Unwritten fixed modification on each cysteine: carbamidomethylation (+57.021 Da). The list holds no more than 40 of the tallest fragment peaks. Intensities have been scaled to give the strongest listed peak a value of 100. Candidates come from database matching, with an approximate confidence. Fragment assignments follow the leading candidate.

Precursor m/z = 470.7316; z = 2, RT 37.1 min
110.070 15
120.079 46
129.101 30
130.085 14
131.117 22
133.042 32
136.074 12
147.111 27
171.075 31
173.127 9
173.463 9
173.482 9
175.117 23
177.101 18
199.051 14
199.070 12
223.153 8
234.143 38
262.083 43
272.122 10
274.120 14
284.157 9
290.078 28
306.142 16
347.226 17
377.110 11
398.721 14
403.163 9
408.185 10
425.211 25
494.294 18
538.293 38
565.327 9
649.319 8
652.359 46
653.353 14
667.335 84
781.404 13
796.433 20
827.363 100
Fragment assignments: immonium C(cam) 133.042, immonium Y 136.074, y(1) 175.117, b(2) 274.120, b(3) 403.163, y(3)-NH3 408.185, y(3) 425.211, y(4) 538.293, y(5)-H2O 649.319, y(5) 667.335, y(6) 827.363
Proposed peptide: ICEIYSR (confidence 0.99)
Calculated monoisotopic mass: 939.4484 Da
Explained intensity: 38%
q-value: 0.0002
Protein match: Amine oxidase (ROHU_018650, A0A498N7T6)
Position in protein: 365-371
Organism: Labeo rohita
Residues the ladder does not order: Y5-S6
Likely interfering peptide: CESAFLSK (2+), giving y(1) 147.111, y(2) 234.143, b(2) 290.078, y(3) 347.226, b(3) 377.110, y(4) 494.294, y(5) 565.327, y(6) 652.359, y(7) 781.404

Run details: Organism(s): Labeo rohita. Sample conditions: material: intestine tissue; treatment: vehicle (PBS injection); time: 48 hours post infection. Proteolytic enzyme: trypsin. Fragmentation: HCD; instrument: Orbitrap Fusion.